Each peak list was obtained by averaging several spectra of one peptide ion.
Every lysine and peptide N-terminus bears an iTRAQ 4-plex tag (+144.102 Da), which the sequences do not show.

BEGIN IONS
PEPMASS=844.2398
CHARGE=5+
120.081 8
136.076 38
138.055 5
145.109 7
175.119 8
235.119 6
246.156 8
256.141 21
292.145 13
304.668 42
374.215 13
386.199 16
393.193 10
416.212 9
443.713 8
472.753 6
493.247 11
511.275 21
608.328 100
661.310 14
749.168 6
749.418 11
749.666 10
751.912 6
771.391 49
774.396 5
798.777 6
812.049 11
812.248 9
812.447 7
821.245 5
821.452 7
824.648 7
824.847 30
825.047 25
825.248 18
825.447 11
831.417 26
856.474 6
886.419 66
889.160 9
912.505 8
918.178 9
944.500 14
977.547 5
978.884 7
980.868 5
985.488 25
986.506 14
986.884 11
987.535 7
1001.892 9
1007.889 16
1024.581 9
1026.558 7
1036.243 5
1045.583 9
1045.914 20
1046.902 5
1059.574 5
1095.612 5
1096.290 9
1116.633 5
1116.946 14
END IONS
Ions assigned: y_1 +R 175.12, y_2 +A 246.16, y_3 +Q 374.22, y_4 +H 511.28, y_4 2+ 256.14, y_5 +P 608.33, y_5 2+ 304.67, y_6 +Y 771.39, y_6 2+ 386.20, y_7 +D 886.42, y_7 2+ 443.71, y_8 +V 985.49, y_8 2+ 493.25, b_1 +M[+15.9949] 292.15, b_2 +T 393.19, b_5 +PGN 661.31, b_6 +L 774.40, b_7 +G 831.42, b_8 +I 944.50, b_21 3+ 798.78, b_24 3+ +ATV 889.16, b_25 3+ +S 918.18, parent-H3PO4 5+ 824.65, int(PH) 235.12, imm(F) 120.08, imm(Y) 136.08, intact tag 145.11, parent-H3PO4 5+ 13C 824.85, parent-H3PO4 5+ 13C2 825.05, parent-H3PO4 5+ 13C3 825.25, y_8 13C 986.51
Potential peptides:
  M[+15.9949]TPGNLGIVFGPTLLRPRPTDATVSLSS[+79.9663]LVDYPHQAR, probability 0.25
  M[+15.9949]TPGNLGIVFGPTLLRPRPTDATVSLS[+79.9663]SLVDYPHQAR, probability 0.20
  M[+15.9949]TPGNLGIVFGPTLLRPRPTDATVS[+79.9663]LSSLVDYPHQAR, probability 0.20
  M[+15.9949]TPGNLGIVFGPTLLRPRPT[+79.9663]DATVSLSSLVDYPHQAR, probability 0.10
  another sequence or form, probability 0.25
Too few site-determining ions to place the modification firmly.

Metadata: organism=Mus musculus. The data were collected using HCD fragmentation.